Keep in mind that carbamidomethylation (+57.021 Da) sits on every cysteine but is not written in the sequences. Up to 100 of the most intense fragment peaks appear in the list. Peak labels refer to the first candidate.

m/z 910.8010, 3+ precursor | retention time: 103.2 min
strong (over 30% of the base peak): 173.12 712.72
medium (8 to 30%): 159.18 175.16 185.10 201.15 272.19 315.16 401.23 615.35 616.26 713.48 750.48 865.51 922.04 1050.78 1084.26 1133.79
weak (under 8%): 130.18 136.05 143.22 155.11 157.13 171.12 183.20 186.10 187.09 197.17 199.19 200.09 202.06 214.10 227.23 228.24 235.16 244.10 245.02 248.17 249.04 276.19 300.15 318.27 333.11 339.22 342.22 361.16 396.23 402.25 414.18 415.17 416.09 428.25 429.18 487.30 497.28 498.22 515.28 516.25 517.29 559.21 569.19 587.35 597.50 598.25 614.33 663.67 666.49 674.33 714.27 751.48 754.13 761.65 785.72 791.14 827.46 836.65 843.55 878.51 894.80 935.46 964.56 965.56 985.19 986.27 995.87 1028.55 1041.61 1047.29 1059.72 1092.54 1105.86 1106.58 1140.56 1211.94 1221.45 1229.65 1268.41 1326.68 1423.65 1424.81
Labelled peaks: {"175.16": "y1 +R", "587.35": "y5", "750.48": "y6 +Y", "865.51": "y7 +D", "964.56": "y8 +V", "1092.54": "y9 +Q", "1229.65": "y10 +H", "615.35": "y10^2", "1326.68": "y11 +P", "712.72": "y12^2 +P", "836.65": "y14^2 +FT", "201.15": "b2 +SL", "272.19": "b3 +A", "515.28": "b5 +EN", "614.33": "b6 +V", "157.13": "y1-18", "1050.78": "y18-17^2", "497.28": "b5-18", "1041.61": "b10-18", "173.12": "a2", "401.23": "b4 or y3", "136.05": "Y immonium"}
First choice: SLAENVQFGIFTPPHQVDYADLLR
Probability: 99%
Alternatives: none
PTMs: none
Error: -0.1 ppm
Cleavages seen: 14 of 23
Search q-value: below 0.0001
Precursor neutral mass: 2729.381 Da
Order taken from the database: S1-L2, E4-N5, Q7-I10, F11-T12, A20-L23

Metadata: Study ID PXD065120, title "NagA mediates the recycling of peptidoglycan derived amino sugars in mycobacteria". Organism of origin: Mycolicibacterium smegmatis. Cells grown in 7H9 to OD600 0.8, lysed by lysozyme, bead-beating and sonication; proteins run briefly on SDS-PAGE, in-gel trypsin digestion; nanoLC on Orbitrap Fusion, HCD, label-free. Sample details: material: whole cells; medium: Middlebrook 7H9; time: mid-exponential phase (OD600 0.8); genotype: nagA deletion mutant. The proteins were cleaved with trypsin. Spectra from Orbitrap Fusion. Fragment masses are of low resolution, good to about 0.5 m/z.